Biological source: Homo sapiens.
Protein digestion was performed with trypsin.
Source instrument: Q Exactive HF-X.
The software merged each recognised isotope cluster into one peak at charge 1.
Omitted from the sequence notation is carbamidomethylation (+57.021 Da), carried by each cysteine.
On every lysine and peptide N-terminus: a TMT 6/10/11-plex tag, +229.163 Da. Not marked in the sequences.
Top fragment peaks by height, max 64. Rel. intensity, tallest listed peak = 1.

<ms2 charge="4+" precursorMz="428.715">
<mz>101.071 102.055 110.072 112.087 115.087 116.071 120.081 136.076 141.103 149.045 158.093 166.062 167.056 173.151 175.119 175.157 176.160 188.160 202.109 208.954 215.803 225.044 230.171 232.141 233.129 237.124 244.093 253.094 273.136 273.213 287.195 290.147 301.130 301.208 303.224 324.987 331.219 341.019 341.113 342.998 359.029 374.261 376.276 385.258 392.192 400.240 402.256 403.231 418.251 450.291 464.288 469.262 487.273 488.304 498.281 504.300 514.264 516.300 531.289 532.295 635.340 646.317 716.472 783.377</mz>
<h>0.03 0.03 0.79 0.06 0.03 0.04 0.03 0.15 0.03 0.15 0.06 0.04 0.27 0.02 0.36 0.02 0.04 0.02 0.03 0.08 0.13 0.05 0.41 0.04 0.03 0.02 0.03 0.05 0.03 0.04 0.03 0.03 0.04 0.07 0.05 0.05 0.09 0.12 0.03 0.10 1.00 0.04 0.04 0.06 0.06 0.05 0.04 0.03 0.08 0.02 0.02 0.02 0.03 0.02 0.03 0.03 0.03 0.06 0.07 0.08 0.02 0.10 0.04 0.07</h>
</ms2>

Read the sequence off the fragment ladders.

Since the precursor at m/z 428.715 has charge 4+, its neutral mass is 1710.831 Da.

y ladder from the C-terminus, baseline water + proton = 19.018:
y1 175.119: +156.101 = R
y2 290.147: +115.028 = D
y3 403.231: +113.084 = L/I
y4 531.289: +128.058 = Q
y5 646.317: +115.028 = D
y6 783.377: +137.060 = H
Going from the last y ion to the whole peptide (MH+): 928.46 = a gap (residues unknown)

The b ions, taken from the N-terminus, build up from a proton (1.007):
b1 331.219: +330.212 = T with the terminal +229.16
b2 418.251: +87.032 = S
b3 532.295: +114.044 = N

b 532.295 plus y 783.377 differs from the neutral mass plus two protons by 397.17 = a gap (residues unknown)

Result: TSN[397.17]HDQLDR, incomplete where a mass is shown. Mass does not tell L from I, so L stands for either.

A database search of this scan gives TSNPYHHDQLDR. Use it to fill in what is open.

- PYH: calculated 397.175, observed 397.17
Its calculated mass is 1710.828 Da, and the precursor gives 1710.831.

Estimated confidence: confident, 99%
Annotated peaks: 175.119 [y1 +R]; 290.147 [y2 +D]; 403.231 [y3 +L]; 531.289 [y4 +Q]; 646.317 [y5 +D]; 783.377 [y6 +H]; 392.192 [y6^2]; 331.219 [b1 +T]; 418.251 [b2 +S]; 532.295 [b3 +N]; 158.093 [y1-NH3]; 514.264 [y4-NH3]; 400.240 [b2-H2O]; 303.224 [a1]; 504.300 [a3]; 101.071 [imm(Q)]; 110.072 [imm(H)]; 112.087 [imm(R-NH3)]; 136.076 [imm(Y)]; 230.171 [intact tag]